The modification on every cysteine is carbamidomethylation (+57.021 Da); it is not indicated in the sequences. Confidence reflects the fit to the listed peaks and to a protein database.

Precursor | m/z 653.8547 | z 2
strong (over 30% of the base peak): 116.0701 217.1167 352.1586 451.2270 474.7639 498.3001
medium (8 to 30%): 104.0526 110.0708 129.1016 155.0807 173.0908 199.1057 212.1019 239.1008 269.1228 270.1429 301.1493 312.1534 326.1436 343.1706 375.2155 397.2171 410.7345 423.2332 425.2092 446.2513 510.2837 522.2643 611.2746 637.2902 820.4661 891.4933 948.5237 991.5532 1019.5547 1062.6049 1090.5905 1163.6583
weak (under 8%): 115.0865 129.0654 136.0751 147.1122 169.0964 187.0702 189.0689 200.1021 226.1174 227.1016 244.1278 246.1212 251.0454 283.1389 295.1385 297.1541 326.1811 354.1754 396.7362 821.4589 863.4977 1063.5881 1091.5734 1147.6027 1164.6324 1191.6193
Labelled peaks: 116.07 y1; 498.30 b4; 474.76 b10^2; 451.23 PGPAAG internal; 217.12 y2; 446.25 b9^2; 410.73 b8^2; 948.52 b10; 1019.55 b11; 510.28 b11^2; 270.14 y3-H2O; 173.09 AT internal; 1090.59 b12; 1062.60 a12; 375.22 b7^2; 155.08 PG internal; 199.11 y2-H2O; 820.47 b8; 891.49 b9; 301.15 GAAT internal; 200.10 AAG internal; 863.50 a9; 226.12 GPA internal; 169.10 PA internal; 244.13 AAT internal; 129.07 AG internal; 297.15 GPAA internal
Hits:
* LRLDPGPAAGAATP (99%)
Error: -7.1 ppm | Cleavages seen: 8 of 13 | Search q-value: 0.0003 | Taxon: Nitrospira moscoviensis | Measured neutral mass: 1305.695 Da | Order not fixed by the main ion series: L1-D4, P5-P7

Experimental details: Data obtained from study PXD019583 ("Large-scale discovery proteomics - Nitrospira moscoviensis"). The sample comes from Nitrospira moscoviensis. Experimental condition: run type: fraction series; strain: M-1; genome: NZ_CP011801.1; material: cells; medium: NOB mineral salts medium with nitrite; setting: membrane bioreactor, steady state; extract: soluble protein fraction, high pH reversed-phase fractionated; fraction: high pH fraction 4. Protein digestion was performed with trypsin. Data were collected on Q Exactive.